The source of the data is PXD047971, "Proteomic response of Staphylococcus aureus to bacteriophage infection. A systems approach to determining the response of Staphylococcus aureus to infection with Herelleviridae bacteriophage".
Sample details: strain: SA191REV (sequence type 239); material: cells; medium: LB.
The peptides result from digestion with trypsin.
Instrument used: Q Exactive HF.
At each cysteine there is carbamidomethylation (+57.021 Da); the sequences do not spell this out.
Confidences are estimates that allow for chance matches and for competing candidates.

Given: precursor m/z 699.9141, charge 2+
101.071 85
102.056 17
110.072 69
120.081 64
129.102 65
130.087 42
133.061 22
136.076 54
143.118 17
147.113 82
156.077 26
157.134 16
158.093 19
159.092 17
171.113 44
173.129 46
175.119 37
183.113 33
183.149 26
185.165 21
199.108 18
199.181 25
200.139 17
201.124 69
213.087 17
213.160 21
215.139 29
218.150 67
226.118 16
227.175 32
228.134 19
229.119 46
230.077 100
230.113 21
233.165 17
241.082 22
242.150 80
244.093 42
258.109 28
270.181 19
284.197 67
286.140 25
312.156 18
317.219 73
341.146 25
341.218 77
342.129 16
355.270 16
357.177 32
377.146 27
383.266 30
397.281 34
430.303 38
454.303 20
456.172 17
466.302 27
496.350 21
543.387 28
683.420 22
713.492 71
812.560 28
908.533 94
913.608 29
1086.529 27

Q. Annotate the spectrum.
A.
- y1, 147.113
- y2, 218.150
- y3, 317.219
- y4, 430.303
- y5, 543.387
- y7, 713.492
- y8, 812.560
- y9, 913.608
- b2, 229.119
- b3, 357.177
- y1-H2O, 129.102
- y1-NH3, 130.087
- y2-H2O, 200.139
- a2, 201.124
- VGL internal, 270.181
- GLL internal, 284.197
- VGLL internal, 383.266
- GLLI internal, 397.281
- imm Q, 101.071
- imm E, 102.056

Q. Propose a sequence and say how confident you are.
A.
  LDQETVGLLIVAK, probability 99%

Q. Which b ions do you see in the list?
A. b2 and b3.

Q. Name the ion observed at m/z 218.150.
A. At m/z 218.150: y2, corresponding to the last 2 residues (AK), charge 1+.